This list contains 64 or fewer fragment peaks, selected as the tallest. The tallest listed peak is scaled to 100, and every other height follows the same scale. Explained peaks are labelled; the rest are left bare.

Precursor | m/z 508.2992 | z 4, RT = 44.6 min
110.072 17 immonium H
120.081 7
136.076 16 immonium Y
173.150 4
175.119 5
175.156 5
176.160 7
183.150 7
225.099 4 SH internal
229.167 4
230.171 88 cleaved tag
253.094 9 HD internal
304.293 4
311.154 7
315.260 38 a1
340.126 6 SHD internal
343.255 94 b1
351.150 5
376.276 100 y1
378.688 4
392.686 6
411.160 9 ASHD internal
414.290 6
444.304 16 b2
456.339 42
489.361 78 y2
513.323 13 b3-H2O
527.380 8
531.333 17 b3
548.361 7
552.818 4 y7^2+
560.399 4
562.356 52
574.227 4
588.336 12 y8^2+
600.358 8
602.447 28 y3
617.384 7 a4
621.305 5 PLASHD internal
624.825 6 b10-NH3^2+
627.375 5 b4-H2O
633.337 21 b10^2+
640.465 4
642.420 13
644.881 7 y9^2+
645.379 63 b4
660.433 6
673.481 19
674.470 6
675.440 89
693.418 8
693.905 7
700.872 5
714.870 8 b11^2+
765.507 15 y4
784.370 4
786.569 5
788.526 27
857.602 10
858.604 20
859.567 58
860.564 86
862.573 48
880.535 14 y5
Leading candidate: [TMT6plex]-LTSNPLASHDYILK[TMT6plex] - 0.99
PTMs: a TMT 6/10/11-plex tag on the N-terminus and a TMT 6/10/11-plex tag on K14
Monoisotopic mass: 2029.1614 Da
Backbone bonds with an ion: 12 of 13
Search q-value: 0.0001
Measured neutral mass: 2029.168 Da
Residues whose order the peaks leave open: S8-H9

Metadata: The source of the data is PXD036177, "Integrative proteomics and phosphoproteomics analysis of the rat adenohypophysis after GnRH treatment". Species sampled: Rattus norvegicus. Sample conditions: material: adenohypophysis; multiplexed conditions: negative control and GnRH (gonadorelin) treated. Peptides were produced with trypsin as the protease. Mass spectrometer: Q Exactive HF. Fragmentation method: HCD.